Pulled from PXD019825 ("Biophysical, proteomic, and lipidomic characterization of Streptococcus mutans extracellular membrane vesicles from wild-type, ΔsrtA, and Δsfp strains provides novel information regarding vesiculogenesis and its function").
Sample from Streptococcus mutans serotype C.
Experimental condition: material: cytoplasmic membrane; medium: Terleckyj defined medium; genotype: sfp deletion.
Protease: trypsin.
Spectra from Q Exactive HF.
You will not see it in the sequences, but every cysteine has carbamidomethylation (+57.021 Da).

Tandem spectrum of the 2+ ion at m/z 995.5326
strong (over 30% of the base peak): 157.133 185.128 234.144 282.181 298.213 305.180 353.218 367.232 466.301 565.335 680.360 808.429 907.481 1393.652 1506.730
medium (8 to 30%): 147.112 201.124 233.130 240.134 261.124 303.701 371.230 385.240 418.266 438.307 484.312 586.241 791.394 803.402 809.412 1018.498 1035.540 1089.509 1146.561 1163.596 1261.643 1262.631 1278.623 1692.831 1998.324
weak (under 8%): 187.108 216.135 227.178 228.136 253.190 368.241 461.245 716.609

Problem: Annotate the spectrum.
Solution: 147.11 y1+ +K, 234.14 y2+ +S, 305.18 y3+ +A, 418.27 y4+ +L, 565.34 y5+ +F, 680.36 y6+ +D, 907.48 y8+ +VQ, 1035.54 y9+ +Q, 1163.60 y10+ +Q, 1278.62 y11+ +D, 1393.65 y12+ +D, 1506.73 y13+ +L, 803.40 y14++ +V, 1692.83 y15+ +S, 185.13 b2+ +AI, 298.21 b3+ +L, 385.24 b4+ +S, 484.31 b5+ +V, 216.14 y2-H2O+, 791.39 y7-NH3+, 1018.50 y9-NH3+, 1146.56 y10-NH3+, 367.23 b4-H2O+, 466.30 b5-H2O+, 157.13 a2+, 187.11 internal-SV, 201.12 internal-LS

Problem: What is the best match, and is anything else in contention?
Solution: {"AILSVLDDQQVQDFLASK": "high"}

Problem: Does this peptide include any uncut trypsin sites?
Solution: It has none.

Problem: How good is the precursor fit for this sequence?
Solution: The error is +4.4 ppm, given a calculated m/z of 995.5282.